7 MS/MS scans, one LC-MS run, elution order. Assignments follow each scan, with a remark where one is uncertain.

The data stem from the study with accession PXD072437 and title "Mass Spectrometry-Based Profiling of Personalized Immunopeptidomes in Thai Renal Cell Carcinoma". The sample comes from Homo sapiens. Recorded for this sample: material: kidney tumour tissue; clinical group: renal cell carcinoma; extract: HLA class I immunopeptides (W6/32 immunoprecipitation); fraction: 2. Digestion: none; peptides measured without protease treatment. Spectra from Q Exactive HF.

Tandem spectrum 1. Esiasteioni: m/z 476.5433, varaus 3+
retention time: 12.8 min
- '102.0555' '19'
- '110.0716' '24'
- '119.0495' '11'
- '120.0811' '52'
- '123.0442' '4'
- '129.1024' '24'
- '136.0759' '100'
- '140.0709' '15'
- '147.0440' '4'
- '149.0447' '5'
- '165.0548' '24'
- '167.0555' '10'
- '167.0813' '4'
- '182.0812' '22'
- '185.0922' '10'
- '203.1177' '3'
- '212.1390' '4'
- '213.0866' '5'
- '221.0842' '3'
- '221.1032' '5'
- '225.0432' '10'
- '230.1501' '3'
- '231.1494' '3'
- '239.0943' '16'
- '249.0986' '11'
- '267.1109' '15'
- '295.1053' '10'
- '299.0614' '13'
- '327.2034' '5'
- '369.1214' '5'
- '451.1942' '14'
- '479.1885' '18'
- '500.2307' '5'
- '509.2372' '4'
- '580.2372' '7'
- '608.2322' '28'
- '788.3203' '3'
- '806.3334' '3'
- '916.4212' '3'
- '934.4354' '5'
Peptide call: ETEHEPTKM(+15.99)FY
Confidence: tentative
Neutral mass: 1426.608 Da
Matched peaks: 182.0812 y1, 249.0986 b4(2+), 213.0866 b2-H2O, 479.1885 b4-H2O, 608.2322 b5-H2O, 806.3334 b7-H2O, 934.4354 b8-H2O, 102.0555 a1, 212.1390 int(TK-H2O), 230.1501 int(TK), 267.1109 int(EH), 327.2034 int(PTK), 110.0716 imm. H, 120.0811 imm. F, 136.0759 imm. Y

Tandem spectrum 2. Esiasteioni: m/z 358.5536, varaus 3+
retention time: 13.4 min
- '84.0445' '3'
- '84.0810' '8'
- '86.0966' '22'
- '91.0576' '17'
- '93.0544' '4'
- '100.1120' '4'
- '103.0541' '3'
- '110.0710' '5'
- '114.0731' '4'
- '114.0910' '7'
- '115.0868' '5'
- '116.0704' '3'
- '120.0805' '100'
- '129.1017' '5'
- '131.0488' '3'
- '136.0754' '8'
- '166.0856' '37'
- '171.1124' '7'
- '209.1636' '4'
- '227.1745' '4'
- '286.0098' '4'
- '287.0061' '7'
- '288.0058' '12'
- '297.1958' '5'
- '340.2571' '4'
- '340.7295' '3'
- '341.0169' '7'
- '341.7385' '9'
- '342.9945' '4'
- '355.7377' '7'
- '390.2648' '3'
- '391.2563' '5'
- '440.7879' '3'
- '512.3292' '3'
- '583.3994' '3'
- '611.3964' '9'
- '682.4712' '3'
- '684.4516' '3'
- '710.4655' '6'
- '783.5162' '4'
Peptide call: VQRKVVPTF
Confidence: confident
Protein: HAUS augmin-like complex subunit 5 (HAUS5, O94927); Position in protein: 425-433; Taxon: Homo sapiens; Neutral mass: 1072.639 Da
Matched peaks: 166.0856 y1, 512.3292 b4, 611.3964 b5, 710.4655 b6, 355.7377 b6(2+), 297.1958 b5-H2O(2+), 583.3994 a5, 682.4712 a6, 84.0445 imm. Q-NH3, 84.0810 imm. K-NH3, 120.0805 imm. F

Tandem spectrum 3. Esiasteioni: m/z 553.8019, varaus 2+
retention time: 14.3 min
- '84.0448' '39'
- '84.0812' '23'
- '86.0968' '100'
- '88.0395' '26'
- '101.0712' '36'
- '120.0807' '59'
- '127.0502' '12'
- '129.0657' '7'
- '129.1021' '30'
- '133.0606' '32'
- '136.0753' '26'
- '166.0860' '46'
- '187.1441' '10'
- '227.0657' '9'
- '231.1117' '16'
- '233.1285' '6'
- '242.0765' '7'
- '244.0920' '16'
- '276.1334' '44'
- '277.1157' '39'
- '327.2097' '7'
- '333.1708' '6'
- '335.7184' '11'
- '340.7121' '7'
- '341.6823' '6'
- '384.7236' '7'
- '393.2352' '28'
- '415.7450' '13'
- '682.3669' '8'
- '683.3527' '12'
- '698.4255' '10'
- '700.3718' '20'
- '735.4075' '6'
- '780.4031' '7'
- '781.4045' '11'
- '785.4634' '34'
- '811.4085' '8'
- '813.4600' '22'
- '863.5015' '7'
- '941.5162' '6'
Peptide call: DQKRATIQF
Confidence: confident
Protein: Ribosomal oxygenase 2 (RIOX2, Q8IUF8); Position in protein: 129-137; Taxon: Homo sapiens; Neutral mass: 1105.589 Da
Matched peaks: 166.0860 y1, 735.4075 y6, 863.5015 y7, 244.0920 b2, 700.3718 b6, 813.4600 b7, 941.5162 b8, 276.1334 y2-H2O, 277.1157 y2-NH3, 227.0657 b2-NH3, 682.3669 b6-H2O, 683.3527 b6-NH3, 341.6823 b6-H2O(2+), 88.0395 a1, 785.4634 a7, 84.0448 imm. Q-NH3, 84.0812 imm. K-NH3, 86.0968 imm. L/I, 101.0712 imm. Q, 120.0807 imm. F

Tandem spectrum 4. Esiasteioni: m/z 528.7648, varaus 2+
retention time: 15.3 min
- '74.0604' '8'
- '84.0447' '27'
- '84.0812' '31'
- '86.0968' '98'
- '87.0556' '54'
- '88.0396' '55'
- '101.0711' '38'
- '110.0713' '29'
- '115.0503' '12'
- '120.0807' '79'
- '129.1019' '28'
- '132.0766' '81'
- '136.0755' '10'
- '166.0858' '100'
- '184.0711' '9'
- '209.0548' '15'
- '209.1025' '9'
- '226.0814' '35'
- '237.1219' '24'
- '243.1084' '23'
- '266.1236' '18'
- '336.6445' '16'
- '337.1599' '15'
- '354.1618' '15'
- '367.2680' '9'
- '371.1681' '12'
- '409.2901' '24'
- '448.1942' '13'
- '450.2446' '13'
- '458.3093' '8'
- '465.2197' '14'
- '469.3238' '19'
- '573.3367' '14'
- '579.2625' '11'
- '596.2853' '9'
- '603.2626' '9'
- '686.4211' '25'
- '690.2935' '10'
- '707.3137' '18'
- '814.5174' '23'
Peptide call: NQQAHQLAF
Confidence: confident
Protein: Conserved oligomeric Golgi complex subunit 7 (COG7, P83436); Position in protein: 575-583; Taxon: Homo sapiens; Neutral mass: 1055.515 Da
Matched peaks: 166.0858 y1, 237.1219 y2, 243.1084 b2, 371.1681 b3, 579.2625 b5, 707.3137 b6, 354.1618 b6(2+), 226.0814 b2-NH3, 690.2935 b6-NH3, 87.0556 a1, 209.1025 int(AH), 266.1236 int(HQ), 337.1599 int(QAH), 450.2446 int(AHQL), 465.2197 int(QQAH), 84.0447 imm. Q-NH3, 86.0968 imm. L/I, 101.0711 imm. Q, 110.0713 imm. H, 120.0807 imm. F

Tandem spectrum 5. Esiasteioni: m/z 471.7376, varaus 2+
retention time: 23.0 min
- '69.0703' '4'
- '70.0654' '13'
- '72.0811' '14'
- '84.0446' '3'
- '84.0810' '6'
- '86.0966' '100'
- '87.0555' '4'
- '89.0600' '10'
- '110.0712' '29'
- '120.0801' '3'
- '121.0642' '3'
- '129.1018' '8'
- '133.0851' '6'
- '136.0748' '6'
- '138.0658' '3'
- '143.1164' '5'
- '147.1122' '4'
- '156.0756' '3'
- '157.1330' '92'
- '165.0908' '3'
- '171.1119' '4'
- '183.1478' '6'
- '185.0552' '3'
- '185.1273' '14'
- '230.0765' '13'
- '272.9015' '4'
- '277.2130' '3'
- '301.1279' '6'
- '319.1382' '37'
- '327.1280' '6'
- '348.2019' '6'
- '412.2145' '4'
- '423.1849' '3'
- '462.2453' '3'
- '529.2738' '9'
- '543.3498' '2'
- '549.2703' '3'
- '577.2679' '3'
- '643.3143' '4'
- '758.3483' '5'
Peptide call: AIDNPLHY
Confidence: leaning
Neutral mass: 941.461 Da
Matched peaks: 319.1382 y2, 529.2738 y4, 643.3143 y5, 758.3483 y6, 185.1273 b2, 301.1279 y2-H2O, 157.1330 a2, 230.0765 int(DN), 327.1280 int(DNP), 348.2019 int(PLH), 462.2453 int(NPLH), 70.0654 imm. P, 86.0966 imm. L/I, 87.0555 imm. N, 110.0712 imm. H, 136.0748 imm. Y

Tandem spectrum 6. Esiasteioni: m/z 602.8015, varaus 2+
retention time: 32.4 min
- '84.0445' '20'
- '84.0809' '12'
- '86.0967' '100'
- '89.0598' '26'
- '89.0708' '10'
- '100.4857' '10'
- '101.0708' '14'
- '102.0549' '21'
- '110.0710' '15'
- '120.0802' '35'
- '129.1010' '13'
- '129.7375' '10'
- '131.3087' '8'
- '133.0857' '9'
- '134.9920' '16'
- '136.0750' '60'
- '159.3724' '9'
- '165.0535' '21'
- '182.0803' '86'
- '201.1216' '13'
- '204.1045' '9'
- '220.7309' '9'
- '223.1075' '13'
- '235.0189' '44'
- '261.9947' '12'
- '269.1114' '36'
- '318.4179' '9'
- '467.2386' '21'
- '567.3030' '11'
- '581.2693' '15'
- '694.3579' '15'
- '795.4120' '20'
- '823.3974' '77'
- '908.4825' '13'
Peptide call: (-17.03)-QQRANLEISY
Confidence: fairly confident
Protein: Nostrin (NOSTRIN, Q8IVI9); Position in protein: 36-45; Taxon: Homo sapiens; Neutral mass: 1203.588 Da
Matched peaks: 182.0803 y1, 269.1114 y2, 467.2386 b4, 581.2693 b5, 694.3579 b6, 823.3974 b7, 84.0445 a1, 201.1216 int(IS), 86.0967 imm. L/I, 101.0708 imm. Q, 102.0549 imm. E, 136.0750 imm. Y

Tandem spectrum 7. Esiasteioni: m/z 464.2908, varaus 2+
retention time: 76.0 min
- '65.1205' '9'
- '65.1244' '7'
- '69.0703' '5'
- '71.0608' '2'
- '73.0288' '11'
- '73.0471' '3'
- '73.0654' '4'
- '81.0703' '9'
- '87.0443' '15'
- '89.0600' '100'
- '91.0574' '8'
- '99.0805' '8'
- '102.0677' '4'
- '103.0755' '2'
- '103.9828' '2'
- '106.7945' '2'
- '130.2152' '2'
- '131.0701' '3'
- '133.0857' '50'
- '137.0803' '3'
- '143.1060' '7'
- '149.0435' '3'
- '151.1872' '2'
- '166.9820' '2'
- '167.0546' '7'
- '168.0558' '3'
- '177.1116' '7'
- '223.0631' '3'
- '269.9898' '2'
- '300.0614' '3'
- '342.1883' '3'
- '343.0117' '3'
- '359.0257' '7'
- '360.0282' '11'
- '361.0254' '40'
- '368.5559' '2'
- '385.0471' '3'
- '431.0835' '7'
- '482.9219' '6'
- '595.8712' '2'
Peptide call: unknown
Neutral mass: 926.567 Da